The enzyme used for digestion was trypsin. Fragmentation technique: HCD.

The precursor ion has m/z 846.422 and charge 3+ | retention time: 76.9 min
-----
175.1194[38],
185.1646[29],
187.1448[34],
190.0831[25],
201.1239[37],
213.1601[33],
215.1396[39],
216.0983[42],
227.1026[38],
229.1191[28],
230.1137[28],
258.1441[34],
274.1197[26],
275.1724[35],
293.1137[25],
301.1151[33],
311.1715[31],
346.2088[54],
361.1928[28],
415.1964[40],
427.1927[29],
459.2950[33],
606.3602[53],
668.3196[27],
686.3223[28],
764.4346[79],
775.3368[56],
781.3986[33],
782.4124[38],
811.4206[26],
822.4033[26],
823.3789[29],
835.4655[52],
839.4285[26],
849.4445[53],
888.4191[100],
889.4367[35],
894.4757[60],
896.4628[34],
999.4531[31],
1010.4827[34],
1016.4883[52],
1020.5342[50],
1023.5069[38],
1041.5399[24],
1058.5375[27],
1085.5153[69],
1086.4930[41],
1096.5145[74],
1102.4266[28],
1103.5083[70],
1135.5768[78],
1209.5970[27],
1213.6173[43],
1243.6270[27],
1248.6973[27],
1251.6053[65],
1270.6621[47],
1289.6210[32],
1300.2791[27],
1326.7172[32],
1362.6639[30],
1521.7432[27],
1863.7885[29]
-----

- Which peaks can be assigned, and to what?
  275.1724 -> y(2) +QK; 346.2088 -> y(3) +A; 459.2950 -> y(4) +L; 606.3602 -> y(5) +F; 764.4346 -> y(7) +SA; 835.4655 -> y(8) +A; 1020.5342 -> y(10) +GQ; 1135.5768 -> y(11) +D; 1521.7432 -> y(14) +SWL; 427.1927 -> b(4); 775.3368 -> b(7) +FSN; 888.4191 -> b(8) +I; 1016.4883 -> b(9) +Q; 1103.5083 -> b(10) +S; 1096.5145 -> b(20)²⁺; 258.1441 -> y(2)-NH3; 1209.5970 -> y(22)-H2O²⁺; 999.4531 -> b(9)-NH3; 1085.5153 -> b(10)-H2O; 1086.4930 -> b(10)-NH3; 201.1239 -> internal LD-CO; 216.0983 -> internal QS; 229.1191 -> internal LD; 230.1137 -> internal ASA; 274.1197 -> internal SW; 301.1151 -> internal DGQ; 415.1964 -> internal WLD

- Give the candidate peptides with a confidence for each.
  TTSHFSNIQSWLDGQASAFLAQK (very strong)

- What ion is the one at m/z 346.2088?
  The ion observed at m/z 346.2088 is y(3). It represents the last 3 residues (AQK), charge 1+.

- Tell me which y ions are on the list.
  y2, y3, y4, y5, y7, y8, y10, y11 and y14.

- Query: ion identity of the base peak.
  mz=888.4191; ion=b(8); description=the first 8 residues (TTSHFSNI), charge 1+